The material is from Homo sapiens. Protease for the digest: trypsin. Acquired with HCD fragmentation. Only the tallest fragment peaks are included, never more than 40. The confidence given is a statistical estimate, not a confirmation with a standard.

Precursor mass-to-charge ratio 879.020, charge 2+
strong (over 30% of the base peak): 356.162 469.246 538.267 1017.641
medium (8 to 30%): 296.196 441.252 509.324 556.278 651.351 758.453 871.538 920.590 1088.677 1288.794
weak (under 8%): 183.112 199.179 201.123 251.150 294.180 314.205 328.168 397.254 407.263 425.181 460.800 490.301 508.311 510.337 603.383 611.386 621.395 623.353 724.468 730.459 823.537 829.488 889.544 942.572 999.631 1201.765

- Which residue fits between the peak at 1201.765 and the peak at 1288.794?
  The separation is 87.029, consistent with serine (S) at residue mass 87.032.

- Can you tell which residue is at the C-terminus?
  K (lysine).

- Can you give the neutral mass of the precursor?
  M = (m/z − 1.00728) × 2 = 1756.025 Da.

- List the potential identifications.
  [Gln->pyro-Glu]-QMLISLAPPVLTLHLK (prob. 99%)

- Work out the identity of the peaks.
  int. IS-H2O 183.112, int. IS 201.123, int. LH 251.150, int. PPV 294.180, int. LIS-H2O 296.196, int. LIS 314.205, a3 328.168, b3 356.162, y3 397.254, int. PPVL 407.263, a4 441.252, y8++ 460.800, b4 469.246, int. PPVLT 508.311, y9++ 509.324, y4 510.337, b5-H2O 538.267, b5 556.278, y5 611.386, int. PPVLTL 621.395, b6-H2O 651.351, y6 724.468, y7 823.537, y8 920.590, y9-H2O 999.631, y9 1017.641, y10 1088.677, y11 1201.765, y12 1288.794

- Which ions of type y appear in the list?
  y3, y4, y5, y6, y7, y8, y9, y10, y11 and y12.

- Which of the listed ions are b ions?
  b3, b4 and b5.

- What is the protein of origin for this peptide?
  Ubiquitin carboxyl-terminal hydrolase 16 (USP16, Q9Y5T5), residues 683 to 698.

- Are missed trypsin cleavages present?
  None.